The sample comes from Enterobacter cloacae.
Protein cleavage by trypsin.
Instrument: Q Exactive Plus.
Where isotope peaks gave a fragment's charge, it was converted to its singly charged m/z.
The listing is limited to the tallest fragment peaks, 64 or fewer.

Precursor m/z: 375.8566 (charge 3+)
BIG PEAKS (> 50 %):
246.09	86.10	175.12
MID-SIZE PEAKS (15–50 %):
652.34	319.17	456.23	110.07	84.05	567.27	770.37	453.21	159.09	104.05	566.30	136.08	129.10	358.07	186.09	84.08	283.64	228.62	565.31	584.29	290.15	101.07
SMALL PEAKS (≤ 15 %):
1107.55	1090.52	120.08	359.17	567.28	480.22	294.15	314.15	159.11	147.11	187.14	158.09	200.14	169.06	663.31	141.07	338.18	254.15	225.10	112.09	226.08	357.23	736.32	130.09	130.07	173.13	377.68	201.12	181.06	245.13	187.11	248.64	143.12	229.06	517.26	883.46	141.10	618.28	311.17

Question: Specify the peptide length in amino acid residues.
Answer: 9 residues long.

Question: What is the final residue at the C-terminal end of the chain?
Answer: R, arginine.

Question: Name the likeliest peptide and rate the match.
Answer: QNIWQHGSR (0.99)

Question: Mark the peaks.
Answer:
* 86.10 = imm(L/I)
* 175.12 = y1
* 319.17 = y3
* 456.23 = y4
* 110.07 = imm(H)
* 84.05 = imm(Q-NH3)
* 567.27 = y5-NH3
* 770.37 = y6
* 159.09 = imm(W)
* 283.64 = y5-H2O^2
* 228.62 = y4^2
* 584.29 = y5
* 101.07 = a1
* 158.09 = y1-NH3
* 338.18 = b3-H2O
* 225.10 = b2-H2O
* 112.09 = imm(R-NH3)
* 226.08 = b2-NH3
* 245.13 = y2-NH3
* 883.46 = y7